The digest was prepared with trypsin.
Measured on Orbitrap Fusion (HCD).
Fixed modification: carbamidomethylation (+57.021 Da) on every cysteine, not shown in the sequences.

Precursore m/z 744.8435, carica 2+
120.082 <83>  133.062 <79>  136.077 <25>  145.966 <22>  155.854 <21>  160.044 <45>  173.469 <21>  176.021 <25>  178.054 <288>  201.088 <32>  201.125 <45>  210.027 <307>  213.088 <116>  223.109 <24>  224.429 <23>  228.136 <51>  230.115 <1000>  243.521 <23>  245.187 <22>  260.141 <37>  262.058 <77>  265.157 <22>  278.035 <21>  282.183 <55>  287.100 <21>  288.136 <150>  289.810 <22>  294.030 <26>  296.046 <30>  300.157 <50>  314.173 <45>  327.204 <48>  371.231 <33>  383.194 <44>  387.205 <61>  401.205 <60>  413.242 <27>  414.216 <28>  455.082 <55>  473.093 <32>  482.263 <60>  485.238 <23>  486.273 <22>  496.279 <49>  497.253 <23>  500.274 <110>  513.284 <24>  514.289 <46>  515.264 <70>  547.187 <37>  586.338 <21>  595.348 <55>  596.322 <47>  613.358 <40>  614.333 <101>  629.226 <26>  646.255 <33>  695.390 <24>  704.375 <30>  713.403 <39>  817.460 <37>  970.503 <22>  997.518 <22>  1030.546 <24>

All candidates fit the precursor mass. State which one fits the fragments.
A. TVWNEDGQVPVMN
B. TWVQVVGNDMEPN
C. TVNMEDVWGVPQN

B

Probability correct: 0.99
Fragment annotation: {"133.062": "y1", "213.088": "y2-NH3", "228.136": "int(VQ)", "230.115": "y2", "260.141": "a2", "287.100": "int(GND)", "288.136": "b2", "327.204": "int(VQV)", "387.205": "b3", "414.216": "int(WVQ)", "497.253": "b4-H2O", "513.284": "int(WVQV)", "515.264": "b4", "586.338": "a5", "596.322": "b5-H2O", "614.333": "b5", "695.390": "b6-H2O", "713.403": "b6"}